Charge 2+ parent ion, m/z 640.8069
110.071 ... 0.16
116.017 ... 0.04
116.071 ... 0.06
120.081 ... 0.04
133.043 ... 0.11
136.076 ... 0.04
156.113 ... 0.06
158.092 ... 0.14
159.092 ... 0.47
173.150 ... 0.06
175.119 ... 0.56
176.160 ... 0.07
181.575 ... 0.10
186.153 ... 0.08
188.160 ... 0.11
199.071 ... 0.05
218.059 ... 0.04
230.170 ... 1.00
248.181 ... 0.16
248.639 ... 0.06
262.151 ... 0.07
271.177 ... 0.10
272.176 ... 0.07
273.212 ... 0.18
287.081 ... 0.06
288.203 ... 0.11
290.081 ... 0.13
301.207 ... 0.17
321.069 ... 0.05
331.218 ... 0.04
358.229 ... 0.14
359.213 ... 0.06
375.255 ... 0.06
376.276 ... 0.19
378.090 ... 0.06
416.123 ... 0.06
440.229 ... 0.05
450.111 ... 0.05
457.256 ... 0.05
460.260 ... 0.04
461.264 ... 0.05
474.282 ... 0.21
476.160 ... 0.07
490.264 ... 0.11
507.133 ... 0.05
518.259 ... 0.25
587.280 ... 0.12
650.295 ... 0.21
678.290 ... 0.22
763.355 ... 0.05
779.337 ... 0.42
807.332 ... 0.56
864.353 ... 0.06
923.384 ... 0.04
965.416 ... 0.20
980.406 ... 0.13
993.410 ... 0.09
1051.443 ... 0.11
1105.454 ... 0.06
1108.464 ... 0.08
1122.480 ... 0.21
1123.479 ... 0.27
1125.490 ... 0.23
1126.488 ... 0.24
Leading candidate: [+229.1629]-AGC[+57.0215]C[+57.0215]EWLR (prob. 0.99)
Mods: a TMT 6/10/11-plex tag on the N-terminus, carbamidomethylation on C3 and carbamidomethylation on C4
Formula: C51[13C]4H86N15[15N]O15S2
Matched intensity: 63%
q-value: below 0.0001
Species: Mus musculus
Interpreted peaks:
175.119,y1
288.203,y2
474.282,y3
763.355,y5
923.384,y6
980.406,y7
301.207,b1
358.229,b2
518.259,b3
678.290,b4
807.332,b5
993.410,b6
158.092,y1-NH3
271.177,y2-NH3
457.256,y3-NH3
273.212,a1
490.264,a3
650.295,a4
779.337,a5
965.416,a6
378.090,int. GC[+57.0215]C[+57.0215]
450.111,int. C[+57.0215]C[+57.0215]E
476.160,int. C[+57.0215]EW
507.133,int. GC[+57.0215]C[+57.0215]E
133.043,imm. C(cam)
159.092,imm. W
230.170,whole tag

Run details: Material from Mus musculus was analysed. Sample details: strain: C57BL/6J background; material: hippocampus; time: postnatal day 20; extract: total proteome (phospho-enrichment flow-through), high-pH reversed-phase fraction; tmt mix: 5 control and 5 Ndr1/2 double knockout hippocampi; fraction: high-pH fraction 4. Protease: trypsin. The spectra come from Orbitrap Eclipse, and fragmentation was by HCD.